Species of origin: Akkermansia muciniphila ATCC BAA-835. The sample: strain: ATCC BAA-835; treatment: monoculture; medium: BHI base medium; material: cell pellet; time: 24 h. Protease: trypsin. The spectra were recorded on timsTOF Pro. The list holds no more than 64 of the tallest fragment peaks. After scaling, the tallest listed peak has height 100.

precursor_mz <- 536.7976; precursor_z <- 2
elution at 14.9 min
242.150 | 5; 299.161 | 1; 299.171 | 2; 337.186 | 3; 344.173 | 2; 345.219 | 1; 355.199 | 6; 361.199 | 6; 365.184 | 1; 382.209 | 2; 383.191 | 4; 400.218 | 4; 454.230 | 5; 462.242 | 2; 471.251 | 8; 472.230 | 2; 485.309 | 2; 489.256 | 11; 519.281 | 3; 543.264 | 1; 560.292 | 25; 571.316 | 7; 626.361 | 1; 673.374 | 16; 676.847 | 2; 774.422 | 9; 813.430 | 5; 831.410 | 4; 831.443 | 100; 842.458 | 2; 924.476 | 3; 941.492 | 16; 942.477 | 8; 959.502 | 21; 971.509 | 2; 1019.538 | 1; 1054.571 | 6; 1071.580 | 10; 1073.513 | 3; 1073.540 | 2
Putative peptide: IQGTLAQWR
P(correct): 99%
PTMs: none; Chemical formula: C48H77N15O13; Mass error: -1.8 ppm; Share of listed intensity explained: 79%; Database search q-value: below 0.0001; Taxon: Akkermansia muciniphila
Explained peaks: 831.443 y7, 560.292 y4, 959.502 y8, 941.492 y8-H2O, 673.374 y5, 489.256 y3, 774.422 y6, 471.251 y8-H2O 2+, 942.477 y8-NH3, 361.199 y2, 242.150 b2, 813.430 y7-H2O, 383.191 b4-NH3, 400.218 b4, 472.230 y3-NH3, 382.209 b4-H2O, 344.173 y2-NH3, 299.171 b3, 543.264 y4-NH3